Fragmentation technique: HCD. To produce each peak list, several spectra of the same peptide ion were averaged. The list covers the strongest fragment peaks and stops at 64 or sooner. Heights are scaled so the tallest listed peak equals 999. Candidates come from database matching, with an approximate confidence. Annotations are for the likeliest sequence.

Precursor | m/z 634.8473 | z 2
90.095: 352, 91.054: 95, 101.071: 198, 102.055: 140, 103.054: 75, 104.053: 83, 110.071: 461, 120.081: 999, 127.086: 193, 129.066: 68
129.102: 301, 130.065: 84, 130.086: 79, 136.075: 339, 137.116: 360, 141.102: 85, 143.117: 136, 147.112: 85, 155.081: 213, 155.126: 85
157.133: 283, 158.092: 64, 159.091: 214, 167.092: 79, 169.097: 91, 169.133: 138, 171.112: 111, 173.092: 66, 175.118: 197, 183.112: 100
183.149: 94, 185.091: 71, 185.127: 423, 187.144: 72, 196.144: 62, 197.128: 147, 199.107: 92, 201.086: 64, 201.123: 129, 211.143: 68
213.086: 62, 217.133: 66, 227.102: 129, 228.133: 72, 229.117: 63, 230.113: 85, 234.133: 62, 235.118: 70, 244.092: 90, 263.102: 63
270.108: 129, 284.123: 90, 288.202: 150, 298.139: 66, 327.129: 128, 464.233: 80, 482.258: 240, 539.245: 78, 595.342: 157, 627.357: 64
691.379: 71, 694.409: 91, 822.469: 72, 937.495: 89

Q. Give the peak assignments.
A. y_4 482.258; y_5 +L 595.342; y_6 +V 694.409; y_7 +Q 822.469; y_8 +D 937.495; b_2 +AL 185.127; a_2 157.133; internal-PAE 298.139; Q immonium 101.071; E immonium 102.055; F immonium 120.081

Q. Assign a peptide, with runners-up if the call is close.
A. ALFDQVLPAER[Label:13C(6)15N(4)] (prob. 0.99)

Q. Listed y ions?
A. y4, y5, y6, y7 and y8.